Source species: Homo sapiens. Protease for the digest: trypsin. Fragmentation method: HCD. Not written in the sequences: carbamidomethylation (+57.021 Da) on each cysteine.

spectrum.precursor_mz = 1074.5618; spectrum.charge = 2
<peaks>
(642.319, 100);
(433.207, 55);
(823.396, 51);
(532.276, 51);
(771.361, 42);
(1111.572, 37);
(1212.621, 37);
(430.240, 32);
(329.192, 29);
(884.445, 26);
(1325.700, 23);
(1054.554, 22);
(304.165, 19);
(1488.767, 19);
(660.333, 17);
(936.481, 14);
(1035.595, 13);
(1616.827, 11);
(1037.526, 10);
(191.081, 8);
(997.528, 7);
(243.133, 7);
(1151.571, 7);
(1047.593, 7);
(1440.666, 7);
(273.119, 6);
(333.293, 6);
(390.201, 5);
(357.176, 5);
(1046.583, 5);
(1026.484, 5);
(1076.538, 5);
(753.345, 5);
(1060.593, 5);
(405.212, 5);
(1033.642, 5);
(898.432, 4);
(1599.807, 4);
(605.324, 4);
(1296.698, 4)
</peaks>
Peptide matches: {"(+43.01)-FLEVQYLTGGLIEPDTPGR": 0.90}
Theoretical neutral mass: 2147.0899 Da
Protein match: Plectin (PLEC, Q15149)
Measured neutral mass: 2147.109 Da
Order not fixed by the main ion series: P14-D15, P17-R19
Annotation: {"329.192": "y3", "430.240": "y4", "642.319": "y6", "771.361": "y7", "884.445": "y8", "997.528": "y9", "1054.554": "y10", "1111.572": "y11", "1212.621": "y12", "1325.700": "y13", "1488.767": "y14", "1616.827": "y15", "191.081": "b1", "304.165": "b2", "433.207": "b3", "532.276": "b4", "660.333": "b5", "823.396": "b6", "936.481": "b7", "1037.526": "b8", "1151.571": "b10", "753.345": "y7-H2O", "1599.807": "y15-NH3", "1076.538": "b9-H2O", "405.212": "a3", "243.133": "int. LE", "357.176": "int. EVQ"}